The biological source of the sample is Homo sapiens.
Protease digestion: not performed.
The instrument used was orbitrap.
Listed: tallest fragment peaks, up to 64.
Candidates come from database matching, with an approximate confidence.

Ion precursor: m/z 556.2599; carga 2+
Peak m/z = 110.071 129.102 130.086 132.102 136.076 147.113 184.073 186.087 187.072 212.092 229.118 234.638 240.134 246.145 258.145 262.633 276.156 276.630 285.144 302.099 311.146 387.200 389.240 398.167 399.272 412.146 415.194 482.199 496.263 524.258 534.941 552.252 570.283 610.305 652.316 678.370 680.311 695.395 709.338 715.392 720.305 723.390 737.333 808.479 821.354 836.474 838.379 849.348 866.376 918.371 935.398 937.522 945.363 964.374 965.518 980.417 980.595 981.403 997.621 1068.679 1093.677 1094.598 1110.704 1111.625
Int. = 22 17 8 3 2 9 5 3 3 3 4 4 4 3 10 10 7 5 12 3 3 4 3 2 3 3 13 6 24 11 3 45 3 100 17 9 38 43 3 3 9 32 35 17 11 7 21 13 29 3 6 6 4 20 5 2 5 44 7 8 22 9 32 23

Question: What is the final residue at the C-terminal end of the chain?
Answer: L/I (leucine or isoleucine).

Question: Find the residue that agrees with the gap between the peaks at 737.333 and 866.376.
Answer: Gap 129.043: glutamate (E), residue mass 129.043.

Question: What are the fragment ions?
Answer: 110.071 imm(H), 132.102 y1, 229.118 y2-NH3, 246.145 y2, 276.630 b4^2, 387.200 a3, 398.167 b3-NH3, 415.194 b3, 482.199 b8-NH3^2, 524.258 a4, 552.252 b4, 652.316 a5, 680.311 b5, 709.338 a6, 720.305 b6-NH3, 737.333 b6, 838.379 a7, 849.348 b7-NH3, 866.376 b7, 980.417 b8

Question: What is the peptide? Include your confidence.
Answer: {"REEHQGENL": "very high, 99%"}

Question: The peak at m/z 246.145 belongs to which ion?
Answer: The ion at m/z 246.145 is y2, corresponding to the last 2 residues (NL), charge 1+.

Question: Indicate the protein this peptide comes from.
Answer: E3 ubiquitin-protein ligase AMFR (AMFR, Q9UKV5), residues 391 to 399.

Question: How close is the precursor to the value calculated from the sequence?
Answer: theoretical_mz=556.2600; error=-0.1 ppm.